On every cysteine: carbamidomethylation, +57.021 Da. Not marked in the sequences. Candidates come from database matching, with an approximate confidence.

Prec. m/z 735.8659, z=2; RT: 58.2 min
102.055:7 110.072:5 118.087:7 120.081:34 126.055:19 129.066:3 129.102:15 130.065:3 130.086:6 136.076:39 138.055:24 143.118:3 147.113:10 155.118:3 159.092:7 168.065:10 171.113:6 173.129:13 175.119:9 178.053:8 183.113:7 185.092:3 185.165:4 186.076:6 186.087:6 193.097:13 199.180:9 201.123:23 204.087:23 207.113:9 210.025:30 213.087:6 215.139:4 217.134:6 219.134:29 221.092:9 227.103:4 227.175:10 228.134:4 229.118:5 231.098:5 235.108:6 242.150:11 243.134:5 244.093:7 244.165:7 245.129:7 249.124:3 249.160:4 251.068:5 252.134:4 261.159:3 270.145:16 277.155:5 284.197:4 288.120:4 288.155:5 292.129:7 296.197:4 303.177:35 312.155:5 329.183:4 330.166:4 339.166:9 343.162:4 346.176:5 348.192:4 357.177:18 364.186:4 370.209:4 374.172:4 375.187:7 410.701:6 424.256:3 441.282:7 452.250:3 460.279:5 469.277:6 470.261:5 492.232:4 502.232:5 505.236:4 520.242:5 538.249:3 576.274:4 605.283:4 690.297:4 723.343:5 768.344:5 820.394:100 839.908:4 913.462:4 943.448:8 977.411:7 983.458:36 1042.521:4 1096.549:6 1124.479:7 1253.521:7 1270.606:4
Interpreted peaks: 120.081 imm(F), 136.076 imm(Y), 173.129 a2, 175.119 y1, 183.113 b2-H2O, 201.123 b2, 217.134 int PF-CO, 244.093 int DQ, 245.129 int PF, 249.160 int LY-CO, 270.145 b3-H2O, 277.155 int LY, 288.155 b3, 303.177 y2, 346.176 int SLY-H2O, 357.177 b4-H2O, 364.186 int SLY, 375.187 b4, 410.701 y7^2+, 470.261 b5-H2O, 492.232 y8^2+, 505.236 y4, 576.274 y5, 723.343 y6, 820.394 y7, 983.458 y8, 1096.549 y9, 1270.606 y11
Proposed peptides:
- LSSSLYPFASDQR (prob. 99%)
PTMs: none
Elemental formula: C65H99N17O22
Calculated mass: 1469.7151 Da
Explained intensity: 45%
Bonds covered: 10 of 12
Protein match: Syntaxin-binding protein 1 (PLOB_00010768, A0ABN8QZF1)
Location: 638-650
Species: Porites lobata
Measured neutral mass: 1469.717 Da

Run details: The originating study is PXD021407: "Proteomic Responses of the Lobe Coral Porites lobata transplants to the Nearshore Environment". The sample derives from Porites lobata. Sample conditions: material: coral fragment; extract: host S9 post-mitochondrial protein fraction, tryptic digest. enzyme=trypsin. The peptide ions were fragmented by HCD; the mass spectrometer was Q Exactive.